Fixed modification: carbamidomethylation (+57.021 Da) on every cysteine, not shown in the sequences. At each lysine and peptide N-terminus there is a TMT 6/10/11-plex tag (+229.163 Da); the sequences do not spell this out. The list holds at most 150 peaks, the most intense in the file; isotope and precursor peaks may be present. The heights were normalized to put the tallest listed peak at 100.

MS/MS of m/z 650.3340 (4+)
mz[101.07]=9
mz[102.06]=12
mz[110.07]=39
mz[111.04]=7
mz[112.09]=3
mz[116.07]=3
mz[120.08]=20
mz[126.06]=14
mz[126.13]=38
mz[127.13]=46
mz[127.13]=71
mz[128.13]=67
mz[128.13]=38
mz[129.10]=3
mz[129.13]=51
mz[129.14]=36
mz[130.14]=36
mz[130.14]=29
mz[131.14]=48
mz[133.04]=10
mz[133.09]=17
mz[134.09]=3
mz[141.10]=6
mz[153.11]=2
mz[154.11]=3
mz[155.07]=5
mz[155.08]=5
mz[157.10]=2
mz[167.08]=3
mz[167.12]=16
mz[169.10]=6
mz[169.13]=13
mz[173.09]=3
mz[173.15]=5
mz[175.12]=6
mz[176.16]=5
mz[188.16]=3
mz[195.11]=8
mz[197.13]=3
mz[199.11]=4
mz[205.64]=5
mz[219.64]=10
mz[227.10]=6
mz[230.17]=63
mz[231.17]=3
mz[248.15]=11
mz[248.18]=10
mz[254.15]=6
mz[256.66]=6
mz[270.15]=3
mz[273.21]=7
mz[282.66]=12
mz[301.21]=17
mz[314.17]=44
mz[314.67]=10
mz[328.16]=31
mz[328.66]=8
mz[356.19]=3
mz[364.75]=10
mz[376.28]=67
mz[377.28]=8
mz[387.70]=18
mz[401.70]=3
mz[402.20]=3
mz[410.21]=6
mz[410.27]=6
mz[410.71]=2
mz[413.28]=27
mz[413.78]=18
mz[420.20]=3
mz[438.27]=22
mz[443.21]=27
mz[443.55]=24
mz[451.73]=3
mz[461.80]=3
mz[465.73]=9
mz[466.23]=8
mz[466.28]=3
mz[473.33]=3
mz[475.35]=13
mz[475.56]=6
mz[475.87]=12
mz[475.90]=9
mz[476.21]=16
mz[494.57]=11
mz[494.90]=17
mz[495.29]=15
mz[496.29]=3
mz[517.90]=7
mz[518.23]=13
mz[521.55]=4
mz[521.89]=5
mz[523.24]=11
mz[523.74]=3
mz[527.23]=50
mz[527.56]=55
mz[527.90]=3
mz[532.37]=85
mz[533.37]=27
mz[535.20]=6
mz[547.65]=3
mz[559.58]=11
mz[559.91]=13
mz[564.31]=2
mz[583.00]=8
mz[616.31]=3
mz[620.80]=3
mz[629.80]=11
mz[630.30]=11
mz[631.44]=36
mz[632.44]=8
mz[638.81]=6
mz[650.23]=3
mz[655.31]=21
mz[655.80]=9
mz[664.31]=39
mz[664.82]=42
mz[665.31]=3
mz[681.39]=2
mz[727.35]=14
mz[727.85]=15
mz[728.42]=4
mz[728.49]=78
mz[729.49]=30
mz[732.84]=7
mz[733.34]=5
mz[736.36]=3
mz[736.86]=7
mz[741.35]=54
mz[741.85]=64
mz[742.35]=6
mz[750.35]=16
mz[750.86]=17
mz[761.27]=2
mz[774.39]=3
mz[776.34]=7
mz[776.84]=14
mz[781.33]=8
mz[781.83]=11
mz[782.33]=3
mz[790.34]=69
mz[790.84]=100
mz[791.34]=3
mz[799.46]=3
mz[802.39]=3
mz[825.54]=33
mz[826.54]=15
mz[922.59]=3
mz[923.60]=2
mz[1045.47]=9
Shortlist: {"AHGCFQDGRS(ph)PGPPPPVGVK": "99%"}
Modifications: phosphorylation on S10; Molecular formula: C106[13C]8H179N30[15N]2O33PS; Theoretical neutral mass: 2597.2980 Da; Matched intensity: 78%; From protein: Probable E3 ubiquitin-protein ligase IRF2BPL (Irf2bpl, Q8K3X4); Protein positions: 60-79; Organism: Mus musculus; Measured neutral mass: 2597.307 Da
Assignments:
790.84  b12²⁺ 13C
532.37  y3
728.49  y5
127.13  reporter ion
790.34  b12²⁺
128.13  reporter ion
376.28  y1
741.85  b12-H3PO4²⁺ 13C
230.17  cleaved tag
527.56  b12³⁺ 13C
741.35  b12-H3PO4²⁺
129.13  reporter ion
527.23  b12³⁺
131.14  reporter ion
127.13  reporter ion
664.82  b10-H3PO4²⁺ 13C
664.31  b10-H3PO4²⁺
110.07  imm. H
126.13  reporter ion
128.13  reporter ion
130.14  reporter ion
631.44  y4
129.14  reporter ion
825.54  y6
328.16  b4²⁺
729.49  y5 13C
130.14  reporter ion
533.37  y3 13C
413.28  y6²⁺
438.27  b2
655.31  b4
120.08  imm. F
413.78  y6²⁺ 13C
301.21  b1
167.12  internal PP-CO
476.21  b10³⁺ 13C
826.54  y6 13C
495.29  b3
559.91  b13³⁺ 13C
475.35  y2
169.13  internal PV-CO
475.87  b10³⁺
629.80  b9²⁺
523.24  b7²⁺
781.83  b12-NH3²⁺
248.15  b3²⁺
630.30  b9²⁺ 13C
559.58  b13³⁺
364.75  y5²⁺
133.04  imm. C(cam)
219.64  b2²⁺
1045.47  b7
101.07  imm. Q
465.73  b6²⁺
328.66  b4²⁺ 13C
632.44  y4 13C
195.11  internal PP
466.23  b6²⁺ 13C
377.28  y1 13C
781.33  b12-H2O²⁺
273.21  a1
254.15  internal PVG
410.27  a2
742.35  b12-H3PO4²⁺ 13C2
155.08  internal PG
231.17  cleaved tag 13C
461.80  y7²⁺
782.33  b12-NH3²⁺ 13C
129.10  internal VG-CO
402.20  b5²⁺ 13C
401.70  b5²⁺
802.39  b5
527.90  b12³⁺ 13C2
922.59  y7
420.20  b9³⁺
774.39  a5
496.29  b3 13C
112.09  imm. R-NH3
523.74  b7²⁺ 13C
197.13  internal PV
791.34  b12²⁺ 13C2
620.80  b9-H2O²⁺
923.60  y7 13C
157.10  internal VG

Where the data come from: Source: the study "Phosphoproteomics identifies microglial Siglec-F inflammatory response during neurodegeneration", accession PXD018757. Organism(s): Mus musculus. Sample details: method: TMT labelled, phosphopeptide enrichment, LC-MS/MS. Proteins were cut into peptides with trypsin. For these spectra the fragmentation method was HCD.